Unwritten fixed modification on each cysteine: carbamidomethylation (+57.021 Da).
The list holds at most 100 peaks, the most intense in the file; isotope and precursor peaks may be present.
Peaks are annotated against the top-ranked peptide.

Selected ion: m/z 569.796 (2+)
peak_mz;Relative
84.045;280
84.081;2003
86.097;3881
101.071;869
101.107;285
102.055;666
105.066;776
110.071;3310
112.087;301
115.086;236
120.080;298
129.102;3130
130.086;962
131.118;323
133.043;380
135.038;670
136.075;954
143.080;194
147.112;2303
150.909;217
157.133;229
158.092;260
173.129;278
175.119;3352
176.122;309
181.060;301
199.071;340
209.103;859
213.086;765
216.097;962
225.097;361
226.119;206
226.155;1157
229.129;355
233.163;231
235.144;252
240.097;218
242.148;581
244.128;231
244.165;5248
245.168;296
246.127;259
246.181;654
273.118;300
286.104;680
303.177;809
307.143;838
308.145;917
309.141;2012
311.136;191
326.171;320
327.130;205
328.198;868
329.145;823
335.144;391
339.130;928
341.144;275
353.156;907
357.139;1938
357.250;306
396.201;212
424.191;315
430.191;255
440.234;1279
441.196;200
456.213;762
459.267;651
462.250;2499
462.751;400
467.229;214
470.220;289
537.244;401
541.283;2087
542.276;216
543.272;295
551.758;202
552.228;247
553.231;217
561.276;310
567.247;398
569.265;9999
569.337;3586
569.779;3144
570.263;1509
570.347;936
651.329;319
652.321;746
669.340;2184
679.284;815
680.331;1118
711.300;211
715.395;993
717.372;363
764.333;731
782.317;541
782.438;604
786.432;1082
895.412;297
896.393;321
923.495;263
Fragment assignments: 147.112 = y1 +K; 244.165 = y2 +P; 357.250 = y3 +L; 715.395 = y7; 786.432 = y8 +A; 923.495 = y9 +H; 462.250 = y9(2+); 216.097 = b2 +SQ; 353.156 = b3 +H; 424.191 = b4 +A; 711.300 = b7 +ADT; 129.102 = y1-H2O; 130.086 = y1-NH3; 226.155 = y2-H2O; 199.071 = b2-NH3; 335.144 = b3-H2O; 764.333 = b8-H2O; 561.276 = parent-NH3(2+); 84.045 = immonium Q-NH3; 84.081 = immonium K-NH3; 86.097 = immonium L/I; 101.071 = immonium Q; 101.107 = immonium K; 110.071 = immonium H; 245.168 = y2 iso1; 462.751 = y9(2+) iso1
Best hit: SQHAADTALPK (prob. 0.99)
PTMs: none
Molecular formula: C48H79N15O17
Share of listed intensity explained: 36%
Bond coverage: 7 of 10
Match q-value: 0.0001
From protein: Treacle protein (Tcof1, O08784)
Protein positions: 1093-1103
Species: Mus musculus
Measured neutral mass: 1137.577 Da

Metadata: The biological source of the sample is Mus musculus. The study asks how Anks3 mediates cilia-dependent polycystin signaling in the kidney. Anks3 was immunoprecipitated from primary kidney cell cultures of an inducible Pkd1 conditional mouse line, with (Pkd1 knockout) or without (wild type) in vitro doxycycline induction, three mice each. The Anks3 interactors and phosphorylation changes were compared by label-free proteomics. Conditions of this sample: strain: Pkd1 flox/flox; Pax8rtTA; TetOCre; material: primary kidney cell culture; extract: anti-Anks3 immunoprecipitate, 75 kDa gel band. Digestion enzyme: trypsin. Note that the instrument was Q Exactive Plus.